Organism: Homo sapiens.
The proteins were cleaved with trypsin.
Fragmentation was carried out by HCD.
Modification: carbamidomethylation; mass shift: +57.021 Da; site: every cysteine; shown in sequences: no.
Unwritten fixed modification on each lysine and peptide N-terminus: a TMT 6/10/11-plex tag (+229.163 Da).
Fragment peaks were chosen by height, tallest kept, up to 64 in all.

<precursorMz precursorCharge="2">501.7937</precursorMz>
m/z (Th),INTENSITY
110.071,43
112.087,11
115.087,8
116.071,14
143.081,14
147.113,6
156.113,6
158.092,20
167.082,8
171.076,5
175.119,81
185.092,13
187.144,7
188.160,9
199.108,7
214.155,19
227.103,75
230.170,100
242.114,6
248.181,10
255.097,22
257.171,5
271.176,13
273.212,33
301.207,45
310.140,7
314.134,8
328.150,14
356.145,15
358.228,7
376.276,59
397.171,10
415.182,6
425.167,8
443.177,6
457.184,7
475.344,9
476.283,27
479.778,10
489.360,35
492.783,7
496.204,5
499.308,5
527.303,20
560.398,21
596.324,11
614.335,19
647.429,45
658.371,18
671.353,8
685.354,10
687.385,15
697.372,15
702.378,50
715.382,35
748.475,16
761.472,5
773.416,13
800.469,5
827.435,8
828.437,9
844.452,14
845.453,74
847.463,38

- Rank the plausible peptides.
  APESTLR [99%]

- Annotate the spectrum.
  y1 at 175.119, y4 at 476.283, y6 at 702.378, b1 at 301.207, b3 at 527.303, b4 at 614.335, b5 at 715.382, y1-NH3 at 158.092, y2-NH3 at 271.176, y6-NH3 at 685.354, b4-H2O at 596.324, b5-H2O at 697.372, a1 at 273.212, a3 at 499.308, a5 at 687.385, prec-H2O 2+ at 492.783, int(PES) at 314.134, int(PEST) at 415.182, immonium R-NH3 at 112.087, intact tag at 230.170

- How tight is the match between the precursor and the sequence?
  The m/z should be 501.7927 in theory, so the error is +2.0 ppm.

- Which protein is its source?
  HAUS augmin-like complex subunit 5 (HAUS5, O94927), residues 26 to 32.

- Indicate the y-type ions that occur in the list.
  y1, y4 and y6.